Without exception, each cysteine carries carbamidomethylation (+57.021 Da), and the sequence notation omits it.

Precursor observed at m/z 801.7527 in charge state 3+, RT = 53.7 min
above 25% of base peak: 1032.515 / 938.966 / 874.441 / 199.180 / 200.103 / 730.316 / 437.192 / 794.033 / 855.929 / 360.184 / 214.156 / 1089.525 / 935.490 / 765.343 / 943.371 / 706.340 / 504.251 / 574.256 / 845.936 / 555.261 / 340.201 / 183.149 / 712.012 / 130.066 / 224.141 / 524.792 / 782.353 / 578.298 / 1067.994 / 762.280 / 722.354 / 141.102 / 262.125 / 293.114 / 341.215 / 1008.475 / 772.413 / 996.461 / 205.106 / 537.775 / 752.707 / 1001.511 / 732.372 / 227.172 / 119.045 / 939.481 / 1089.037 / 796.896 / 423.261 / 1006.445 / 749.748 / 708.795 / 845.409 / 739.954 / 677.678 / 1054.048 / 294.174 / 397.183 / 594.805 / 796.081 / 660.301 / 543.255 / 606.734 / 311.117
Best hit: ILNWEGVQYLWSFVLENHR
Probability: 0.90
Calculated mass: 2402.2172 Da | Error: +7.9 ppm | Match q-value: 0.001 | Protein match: Actin-like protein 8 (ACTL8, Q9H568) | Organism: Homo sapiens | Neutral mass: 2402.236 Da | Residues whose order the peaks leave open: V7-Q8, Y9-W11, S12-L15, E16-R19
Fragment annotation: 199.180 a2; 227.172 b2; 341.215 b3; 555.261 y4; 732.372 y11++; 845.936 y13++; 874.441 y14++; 938.966 y15++; 1001.511 y8; 1089.037 y17++

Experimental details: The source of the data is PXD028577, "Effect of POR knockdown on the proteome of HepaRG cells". Sample origin: Homo sapiens. Proteomic effects of CRISPR/Cas9-mediated POR knockdown in the human hepatic cell line HepaRG were studied. Two independent POR knockdown lines were compared with a vector control line using label-free LC-MS/MS, with three biological replicates each. Recorded for this sample: strain: HepaRG; material: differentiated HepaRG cells. The proteins were cleaved with trypsin. Instrument used: 6550 iFunnel Q-TOF LC/MS.